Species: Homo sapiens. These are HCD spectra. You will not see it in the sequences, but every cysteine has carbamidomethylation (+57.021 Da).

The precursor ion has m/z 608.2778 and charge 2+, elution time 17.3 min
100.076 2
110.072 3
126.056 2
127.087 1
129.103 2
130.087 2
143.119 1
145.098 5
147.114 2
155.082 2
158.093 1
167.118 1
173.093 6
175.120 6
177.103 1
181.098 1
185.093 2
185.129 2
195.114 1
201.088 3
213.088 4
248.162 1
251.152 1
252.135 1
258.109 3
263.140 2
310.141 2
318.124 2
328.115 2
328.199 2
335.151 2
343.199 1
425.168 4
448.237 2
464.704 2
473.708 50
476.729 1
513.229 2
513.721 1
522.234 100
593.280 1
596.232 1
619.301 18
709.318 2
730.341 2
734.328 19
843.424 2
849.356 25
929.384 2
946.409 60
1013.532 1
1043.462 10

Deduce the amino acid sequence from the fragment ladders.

Precursor record: m/z 608.2778 | charge 2+ | neutral mass 1214.541 Da.

Stepping through the y ions from the C-terminus, beginning from water plus a proton (19.018):
y1 175.120: +156.102 = R
y2 335.151: +160.031 = C(+57.02)
y3 448.237: +113.086 = L/I
y5 619.301: +171.064 = a gap that could be G + N
y6 734.328: +115.027 = D
y7 849.356: +115.028 = D
y8 946.409: +97.053 = P
y9 1043.462: +97.053 = P
Between the last y ion and the whole peptide (MH+): 172.09 = a gap that could be A + T

Reading, N- to C-terminus: [172.09]PPDD[171.064]LCR (unresolved stretches are given as masses). I and L are not distinguished.

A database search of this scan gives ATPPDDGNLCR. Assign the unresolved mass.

AT accounts for the 172.09 gap (calc. 172.085).
GN accounts for the 171.064 gap (calc. 171.064).
Whole peptide: calculated 1214.535 Da, measured 1214.541.

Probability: 0.99
Interpreted peaks: 522.23 is y9 2+, 946.41 is y8, 473.71 is y8 2+, 849.36 is y7, 734.33 is y6, 619.30 is y5, 1043.46 is y9, 175.12 is y1, 173.09 is b2, 145.10 is a2, 425.17 is internal PPDD, 213.09 is internal PD, 929.38 is y8-NH3, 448.24 is y3, 335.15 is y2, 310.14 is internal PPD, 328.12 is internal PDD, 155.08 is b2-H2O, 185.09 is internal PD-CO, 318.12 is y2-NH3, 464.70 is y8-H2O 2+, 513.23 is y9-H2O 2+, 195.11 is internal PP, 513.72 is y9-NH3 2+, 252.14 is b3-H2O, 596.23 is internal PPDDGN, 158.09 is y1-NH3, 167.12 is internal PP-CO